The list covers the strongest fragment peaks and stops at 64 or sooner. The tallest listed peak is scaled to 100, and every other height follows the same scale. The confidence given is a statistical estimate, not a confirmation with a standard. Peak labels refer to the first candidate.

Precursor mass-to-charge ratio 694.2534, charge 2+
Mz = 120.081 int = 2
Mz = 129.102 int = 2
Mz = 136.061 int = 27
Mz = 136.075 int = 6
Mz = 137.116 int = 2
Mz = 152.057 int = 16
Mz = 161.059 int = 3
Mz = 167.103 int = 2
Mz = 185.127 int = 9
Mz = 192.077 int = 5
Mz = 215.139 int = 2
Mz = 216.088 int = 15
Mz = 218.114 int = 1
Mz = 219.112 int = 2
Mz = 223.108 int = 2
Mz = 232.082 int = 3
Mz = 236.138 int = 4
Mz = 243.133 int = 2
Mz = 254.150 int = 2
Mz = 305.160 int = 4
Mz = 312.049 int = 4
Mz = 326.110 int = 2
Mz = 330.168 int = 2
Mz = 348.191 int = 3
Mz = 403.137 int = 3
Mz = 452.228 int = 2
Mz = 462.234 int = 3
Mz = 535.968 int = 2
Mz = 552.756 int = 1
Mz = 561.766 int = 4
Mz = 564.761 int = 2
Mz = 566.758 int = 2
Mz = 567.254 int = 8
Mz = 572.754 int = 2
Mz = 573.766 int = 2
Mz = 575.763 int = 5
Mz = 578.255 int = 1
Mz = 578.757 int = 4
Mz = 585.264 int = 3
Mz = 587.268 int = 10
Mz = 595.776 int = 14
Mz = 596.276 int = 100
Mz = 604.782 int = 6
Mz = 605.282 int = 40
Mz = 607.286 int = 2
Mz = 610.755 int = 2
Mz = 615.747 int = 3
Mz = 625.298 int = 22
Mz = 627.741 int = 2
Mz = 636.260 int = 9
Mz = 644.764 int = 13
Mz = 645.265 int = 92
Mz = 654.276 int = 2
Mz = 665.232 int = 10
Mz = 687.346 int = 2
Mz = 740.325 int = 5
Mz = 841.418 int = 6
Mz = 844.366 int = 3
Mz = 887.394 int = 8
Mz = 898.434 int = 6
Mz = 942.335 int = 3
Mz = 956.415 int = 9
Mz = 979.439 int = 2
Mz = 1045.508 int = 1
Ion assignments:
| m/z | ion |
|---|---|
| 185.127 | y1 +R[Label:13C(6)15N(4)] |
| 348.191 | y2 +Y |
| 462.234 | y3 +N |
| 625.298 | y4 +Y |
| 740.325 | y5 +D |
| 887.394 | y6 +F |
| 610.755 | y8 2+ +R[Label:13C(6)15N(4)]S[Phospho] |
| 607.286 | y4-H2O |
| 956.415 | y7-H3PO4 |
| 561.766 | y8-H3PO4 2+ |
| 236.138 | b2-H3PO4 |
| 403.137 | b3-H3PO4 |
| 665.232 | b5-H3PO4 |
| 942.335 | b7-H3PO4 |
| 645.265 | precursor-H3PO4 2+ |
| 120.081 | imm. F |
| 136.075 | imm. Y |
First choice: S[Phospho]R[Label:13C(6)15N(4)]S[Phospho]FDYNYR[Label:13C(6)15N(4)]
Probability correct: 0.99
Molecular formula: C41[13C]12H76N8[15N]8O23P2 | Calculated monoisotopic mass: 1386.4910 Da | Intensity explained: 35% | From protein: Serine/arginine-rich splicing factor 10 (SRSF10, O75494) | Location: 131-139 | Organism: Homo sapiens | Observed mass: 1386.492 Da

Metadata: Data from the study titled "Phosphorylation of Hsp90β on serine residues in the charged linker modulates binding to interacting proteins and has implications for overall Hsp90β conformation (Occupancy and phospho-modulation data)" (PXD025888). Organism(s): Homo sapiens. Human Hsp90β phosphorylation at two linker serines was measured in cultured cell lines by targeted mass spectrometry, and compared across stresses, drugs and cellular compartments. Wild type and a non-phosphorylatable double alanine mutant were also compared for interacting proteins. What were the spectra measured on? Orbitrap Fusion.